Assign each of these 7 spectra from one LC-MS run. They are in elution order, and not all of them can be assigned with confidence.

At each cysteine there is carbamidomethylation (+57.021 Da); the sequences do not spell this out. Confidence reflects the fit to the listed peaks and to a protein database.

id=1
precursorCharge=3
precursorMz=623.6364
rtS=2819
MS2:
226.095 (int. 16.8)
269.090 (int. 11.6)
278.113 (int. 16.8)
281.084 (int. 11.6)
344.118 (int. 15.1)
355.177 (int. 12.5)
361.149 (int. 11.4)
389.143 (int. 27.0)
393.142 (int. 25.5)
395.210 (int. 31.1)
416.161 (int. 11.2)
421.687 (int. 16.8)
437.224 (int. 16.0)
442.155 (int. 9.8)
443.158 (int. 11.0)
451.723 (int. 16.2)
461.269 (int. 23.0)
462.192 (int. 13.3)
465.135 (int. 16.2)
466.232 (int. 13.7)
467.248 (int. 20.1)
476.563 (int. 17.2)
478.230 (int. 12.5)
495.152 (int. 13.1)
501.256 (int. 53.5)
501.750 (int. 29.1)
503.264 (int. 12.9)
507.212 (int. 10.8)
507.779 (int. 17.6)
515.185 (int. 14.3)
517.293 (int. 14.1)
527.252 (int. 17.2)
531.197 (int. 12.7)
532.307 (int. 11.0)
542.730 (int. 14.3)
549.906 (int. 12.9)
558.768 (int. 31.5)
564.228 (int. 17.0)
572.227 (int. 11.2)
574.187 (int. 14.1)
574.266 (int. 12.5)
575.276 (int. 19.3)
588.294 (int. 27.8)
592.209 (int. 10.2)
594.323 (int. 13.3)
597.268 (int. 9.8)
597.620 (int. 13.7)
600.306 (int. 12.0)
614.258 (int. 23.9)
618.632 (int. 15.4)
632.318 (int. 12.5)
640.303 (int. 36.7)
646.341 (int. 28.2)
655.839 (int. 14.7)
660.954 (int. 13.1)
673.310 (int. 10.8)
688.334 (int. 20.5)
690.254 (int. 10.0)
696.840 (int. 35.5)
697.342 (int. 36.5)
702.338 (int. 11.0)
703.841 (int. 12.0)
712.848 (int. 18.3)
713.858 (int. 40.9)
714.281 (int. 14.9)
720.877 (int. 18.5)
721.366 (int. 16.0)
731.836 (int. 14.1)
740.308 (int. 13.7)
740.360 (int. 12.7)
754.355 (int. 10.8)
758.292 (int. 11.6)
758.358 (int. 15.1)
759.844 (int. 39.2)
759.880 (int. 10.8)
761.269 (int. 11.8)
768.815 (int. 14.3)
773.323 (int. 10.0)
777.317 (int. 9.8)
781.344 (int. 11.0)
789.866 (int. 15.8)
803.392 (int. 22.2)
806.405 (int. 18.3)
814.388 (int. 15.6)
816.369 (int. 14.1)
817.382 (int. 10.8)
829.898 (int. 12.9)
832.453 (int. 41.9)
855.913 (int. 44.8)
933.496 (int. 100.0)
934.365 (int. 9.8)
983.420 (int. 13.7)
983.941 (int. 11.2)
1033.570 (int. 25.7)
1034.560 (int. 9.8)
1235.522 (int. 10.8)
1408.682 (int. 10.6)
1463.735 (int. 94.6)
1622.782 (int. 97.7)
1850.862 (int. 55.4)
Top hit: QNYALYDPDLSERER
Match confidence: strong
Ions assigned: 395.210 (y6++), 501.256 (y8++), 558.768 (y9++), 640.303 (y10++), 696.840 (y11++), 1463.735 (y12+), 688.334 (y11-NH3++), 389.143 (b3-NH3+), 697.342 (y11++ isotope)

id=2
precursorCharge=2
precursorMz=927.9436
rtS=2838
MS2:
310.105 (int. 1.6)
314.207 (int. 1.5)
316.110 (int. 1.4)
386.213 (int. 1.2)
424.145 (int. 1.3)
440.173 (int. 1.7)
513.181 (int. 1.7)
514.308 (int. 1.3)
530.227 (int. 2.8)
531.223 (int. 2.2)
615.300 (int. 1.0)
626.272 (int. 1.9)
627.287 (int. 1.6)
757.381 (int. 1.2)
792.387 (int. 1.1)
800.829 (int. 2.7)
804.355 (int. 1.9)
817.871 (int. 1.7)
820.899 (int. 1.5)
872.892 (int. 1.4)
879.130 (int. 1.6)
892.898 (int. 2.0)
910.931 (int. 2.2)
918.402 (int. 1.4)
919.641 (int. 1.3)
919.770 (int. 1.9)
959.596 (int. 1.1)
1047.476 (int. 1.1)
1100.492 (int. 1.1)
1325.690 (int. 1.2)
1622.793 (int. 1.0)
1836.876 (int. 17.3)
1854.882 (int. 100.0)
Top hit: QSEANIQFEYMPNRK
Match confidence: weak
Ions assigned: 514.308 (y4+), 1325.690 (y10+), 530.227 (b5+), 1047.476 (b9+), 1622.793 (y13-NH3+), 626.272 (b6-NH3+), 1854.882 (prec+)

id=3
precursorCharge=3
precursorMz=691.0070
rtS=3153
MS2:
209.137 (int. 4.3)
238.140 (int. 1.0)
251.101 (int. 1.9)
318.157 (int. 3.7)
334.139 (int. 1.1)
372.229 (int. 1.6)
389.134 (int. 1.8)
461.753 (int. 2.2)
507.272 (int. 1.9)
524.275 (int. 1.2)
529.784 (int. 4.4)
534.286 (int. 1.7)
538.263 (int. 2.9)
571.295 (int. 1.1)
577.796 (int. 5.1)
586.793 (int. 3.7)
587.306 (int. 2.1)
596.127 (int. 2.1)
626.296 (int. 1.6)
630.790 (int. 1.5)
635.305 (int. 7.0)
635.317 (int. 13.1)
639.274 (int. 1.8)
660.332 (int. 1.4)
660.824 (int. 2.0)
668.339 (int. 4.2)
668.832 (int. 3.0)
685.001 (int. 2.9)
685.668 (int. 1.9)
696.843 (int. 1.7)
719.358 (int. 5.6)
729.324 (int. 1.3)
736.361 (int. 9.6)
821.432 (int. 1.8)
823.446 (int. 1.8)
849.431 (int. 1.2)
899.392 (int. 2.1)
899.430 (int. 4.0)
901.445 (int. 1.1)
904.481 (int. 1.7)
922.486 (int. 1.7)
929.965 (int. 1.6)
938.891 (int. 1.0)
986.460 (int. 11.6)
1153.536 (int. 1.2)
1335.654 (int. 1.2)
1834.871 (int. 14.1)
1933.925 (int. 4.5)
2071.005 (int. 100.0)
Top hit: HVMRPSITYSYTPSFER
Match confidence: very strong
Ions assigned: 538.263 (y4+), 635.317 (y5+), 318.157 (y5++), 736.361 (y6+), 899.430 (y7+), 986.460 (y8+), 1834.871 (y15+), 1933.925 (y16+), 524.275 (b4+), 821.432 (b7+), 922.486 (b8+), 461.753 (b8++), 586.793 (b10++), 1335.654 (b11+), 668.339 (b11++), 904.481 (b8-H2O+), 534.286 (b9-H2O++), 577.796 (b10-H2O++), 209.137 (a2+), 685.001 (prec-H2O+++), 2071.005 (prec+)

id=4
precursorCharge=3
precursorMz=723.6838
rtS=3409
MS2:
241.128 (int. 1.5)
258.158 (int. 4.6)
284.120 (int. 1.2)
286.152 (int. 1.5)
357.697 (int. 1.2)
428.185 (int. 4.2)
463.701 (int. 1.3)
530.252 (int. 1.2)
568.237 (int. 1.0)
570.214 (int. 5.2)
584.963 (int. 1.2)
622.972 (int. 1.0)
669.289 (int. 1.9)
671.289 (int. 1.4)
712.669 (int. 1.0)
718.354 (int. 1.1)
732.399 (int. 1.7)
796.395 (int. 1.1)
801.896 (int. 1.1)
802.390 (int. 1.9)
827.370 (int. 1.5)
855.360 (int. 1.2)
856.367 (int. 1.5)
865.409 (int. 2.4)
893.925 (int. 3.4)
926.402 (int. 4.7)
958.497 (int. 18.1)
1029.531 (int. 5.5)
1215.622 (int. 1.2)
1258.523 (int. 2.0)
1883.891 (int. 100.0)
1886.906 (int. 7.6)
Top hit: WVPGEGGGDVWAPENTDKVR
Match confidence: strong
Ions assigned: 732.399 (y6+), 958.497 (y8+), 1029.531 (y9+), 1215.622 (y10+), 865.409 (y16++), 893.925 (y17++), 1883.891 (y18+), 286.152 (b2+), 855.360 (b9+), 357.697 (y6-H2O++), 258.158 (a2+), 827.370 (a9+)

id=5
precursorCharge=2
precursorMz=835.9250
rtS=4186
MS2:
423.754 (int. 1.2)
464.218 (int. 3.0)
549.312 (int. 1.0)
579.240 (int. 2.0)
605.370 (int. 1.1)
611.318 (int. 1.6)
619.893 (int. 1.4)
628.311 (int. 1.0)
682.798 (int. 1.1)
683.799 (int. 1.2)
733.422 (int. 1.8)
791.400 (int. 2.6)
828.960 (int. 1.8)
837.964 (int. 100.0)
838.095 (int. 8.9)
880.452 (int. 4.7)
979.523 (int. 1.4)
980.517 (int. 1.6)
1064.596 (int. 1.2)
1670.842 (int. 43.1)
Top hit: DGKYDLVSDVFVGTR
Match confidence: strong
Ions assigned: 880.452 (y8+), 979.523 (y9+), 464.218 (b4+), 579.240 (b5+), 791.400 (b7+), 1670.842 (prec+)

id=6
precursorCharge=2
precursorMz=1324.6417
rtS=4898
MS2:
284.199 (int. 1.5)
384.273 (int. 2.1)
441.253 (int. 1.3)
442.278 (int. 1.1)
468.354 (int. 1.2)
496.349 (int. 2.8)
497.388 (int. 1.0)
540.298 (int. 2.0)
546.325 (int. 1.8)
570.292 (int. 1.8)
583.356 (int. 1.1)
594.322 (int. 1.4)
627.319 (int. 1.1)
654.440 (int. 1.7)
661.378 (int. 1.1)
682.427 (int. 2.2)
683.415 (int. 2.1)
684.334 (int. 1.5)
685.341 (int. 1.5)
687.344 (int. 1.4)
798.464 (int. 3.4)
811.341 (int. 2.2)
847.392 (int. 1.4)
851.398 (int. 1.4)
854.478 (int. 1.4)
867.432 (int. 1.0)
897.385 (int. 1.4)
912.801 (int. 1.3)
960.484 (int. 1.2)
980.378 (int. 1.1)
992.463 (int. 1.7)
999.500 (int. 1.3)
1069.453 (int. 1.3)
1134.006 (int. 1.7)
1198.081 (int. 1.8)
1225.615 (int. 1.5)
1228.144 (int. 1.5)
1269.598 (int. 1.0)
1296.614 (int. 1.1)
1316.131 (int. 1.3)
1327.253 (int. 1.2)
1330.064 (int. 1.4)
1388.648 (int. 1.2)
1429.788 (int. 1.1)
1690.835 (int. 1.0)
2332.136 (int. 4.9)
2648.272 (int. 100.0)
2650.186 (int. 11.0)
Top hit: ILGVIWDGSGFGNENEIYGGEFFK
Match confidence: strong
Ions assigned: 441.253 (y3+), 570.292 (y4+), 627.319 (y5+), 684.334 (y6+), 847.392 (y7+), 960.484 (y8+), 284.199 (b3+), 496.349 (b5+), 682.427 (b6+), 854.478 (b8+), 468.354 (a5+), 1316.131 (prec-NH3++), 2648.272 (prec+)

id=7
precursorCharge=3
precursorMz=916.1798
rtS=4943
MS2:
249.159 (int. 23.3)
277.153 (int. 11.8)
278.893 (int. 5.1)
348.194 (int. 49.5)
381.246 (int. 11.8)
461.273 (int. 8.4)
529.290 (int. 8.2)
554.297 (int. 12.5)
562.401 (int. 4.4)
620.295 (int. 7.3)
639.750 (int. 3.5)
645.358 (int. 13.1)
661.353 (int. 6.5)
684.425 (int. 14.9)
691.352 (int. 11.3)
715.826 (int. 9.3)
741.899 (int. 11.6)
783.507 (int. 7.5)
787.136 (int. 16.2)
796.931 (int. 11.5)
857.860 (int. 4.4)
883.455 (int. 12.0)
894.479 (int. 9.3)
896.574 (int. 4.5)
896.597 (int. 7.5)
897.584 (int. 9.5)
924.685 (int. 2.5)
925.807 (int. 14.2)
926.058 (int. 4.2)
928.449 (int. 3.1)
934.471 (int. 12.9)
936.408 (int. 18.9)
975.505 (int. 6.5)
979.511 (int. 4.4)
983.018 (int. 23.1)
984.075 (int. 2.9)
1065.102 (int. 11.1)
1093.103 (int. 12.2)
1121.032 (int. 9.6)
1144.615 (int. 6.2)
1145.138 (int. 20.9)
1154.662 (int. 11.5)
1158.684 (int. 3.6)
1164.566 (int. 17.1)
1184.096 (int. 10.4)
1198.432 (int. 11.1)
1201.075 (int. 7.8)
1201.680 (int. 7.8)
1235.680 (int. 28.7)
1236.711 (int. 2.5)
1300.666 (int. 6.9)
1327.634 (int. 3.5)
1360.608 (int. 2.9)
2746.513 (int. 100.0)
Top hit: YIALTGGQFRPAFGIEELVPVDIIK
Match confidence: moderate
Other possibilities: YLALTGGQFRPAFGIEELVPVDIIK (very weak)
Ions assigned, taking the likeliest candidate: 684.425 (y6+), 896.574 (y8+), 1154.662 (y10+), 1093.103 (y20++), 1235.680 (y23++), 277.153 (b2+), 348.194 (b3+), 461.273 (b4+), 554.297 (b10++), 796.931 (b15++), 934.471 (b9-NH3+), 249.159 (a2+), 2746.513 (prec+)

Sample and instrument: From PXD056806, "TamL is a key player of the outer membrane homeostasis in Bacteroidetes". The sample was sourced from Flavobacterium johnsoniae. Recorded for this sample: medium: CYE medium. Proteins were cut into peptides with trypsin. Note that the instrument was timsTOF Pro.